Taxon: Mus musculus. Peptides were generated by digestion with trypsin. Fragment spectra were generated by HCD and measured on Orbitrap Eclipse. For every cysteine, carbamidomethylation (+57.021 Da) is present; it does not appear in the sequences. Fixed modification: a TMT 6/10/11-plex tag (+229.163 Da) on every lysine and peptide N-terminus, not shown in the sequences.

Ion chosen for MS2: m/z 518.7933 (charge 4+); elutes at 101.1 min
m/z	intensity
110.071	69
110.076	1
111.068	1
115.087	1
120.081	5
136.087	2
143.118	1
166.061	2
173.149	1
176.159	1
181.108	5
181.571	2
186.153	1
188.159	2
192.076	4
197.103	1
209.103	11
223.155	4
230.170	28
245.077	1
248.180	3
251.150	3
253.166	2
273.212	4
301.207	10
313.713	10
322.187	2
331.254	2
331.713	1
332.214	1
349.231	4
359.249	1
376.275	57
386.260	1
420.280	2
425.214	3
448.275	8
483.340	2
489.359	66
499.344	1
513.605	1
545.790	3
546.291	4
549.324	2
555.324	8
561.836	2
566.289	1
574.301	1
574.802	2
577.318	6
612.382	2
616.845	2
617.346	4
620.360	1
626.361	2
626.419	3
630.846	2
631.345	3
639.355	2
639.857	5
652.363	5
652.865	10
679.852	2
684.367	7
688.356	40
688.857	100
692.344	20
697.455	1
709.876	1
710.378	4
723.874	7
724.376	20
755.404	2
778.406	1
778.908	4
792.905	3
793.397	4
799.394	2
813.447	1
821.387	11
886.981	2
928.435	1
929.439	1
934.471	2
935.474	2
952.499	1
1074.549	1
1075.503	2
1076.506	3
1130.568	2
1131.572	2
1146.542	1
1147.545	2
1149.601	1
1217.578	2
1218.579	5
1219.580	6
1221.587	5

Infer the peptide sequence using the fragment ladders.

Precursor m/z 518.7933, charge 4+, neutral mass 2071.144 Da.

y series (read from the C-terminus; start 19.018, water plus a proton):
y1 376.275: +357.257 = K(+229.16)
y2 489.359: +113.084 = L/I
y3 626.419: +137.060 = H
y4 697.455: +71.036 = A
Step from the last y ion to MH+: 1374.70 = an unassigned stretch

b ladder, starting at 1.007 for a proton, read from the N-terminus:
b1 301.207: +300.200 = A with the terminal +229.16
b2 448.275: +147.068 = F
b3 577.318: +129.043 = E
b4 692.344: +115.026 = D
b5 821.387: +129.043 = E
b6 934.471: +113.084 = L/I

The complement of y 697.455 lies 441.23 from b 934.471: an unassigned stretch

Result: AFEDEL[gap 441.23]AHLK, incomplete where a mass is shown. Any L could be I.

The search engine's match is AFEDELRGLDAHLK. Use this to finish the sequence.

- RGLD: calculated 441.234, observed 441.23
Total: 2071.147 Da calculated, 2071.144 Da from the precursor.

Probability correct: 0.99
Annotated peaks: 110.071 = immonium H, 489.359 = y2, 376.275 = y1, 688.356 = b10 2+, 230.170 = cleaved tag, 692.344 = b4, 209.103 = int(AH), 821.387 = b5, 313.713 = y3 2+, 301.207 = b1, 448.275 = b2, 723.874 = b11 2+, 577.318 = b3, 120.081 = immonium F, 181.108 = int(AH-CO), 273.212 = a1, 223.155 = int(HL-CO), 546.291 = b7 2+ iso1, 793.397 = a5, 349.231 = y4 2+, 545.790 = b7 2+, 626.419 = y3, 251.150 = int(HL), 631.345 = b9 2+ iso1, 935.474 = b6 iso1, 1131.572 = b8-NH3 iso1, 420.280 = a2, 934.471 = b6, 630.846 = b9 2+, 549.324 = a3, 322.187 = int(AHL), 1130.568 = b8-NH3, 359.249 = y1-NH3, 697.455 = y4, 245.077 = int(ED), 574.301 = b8 2+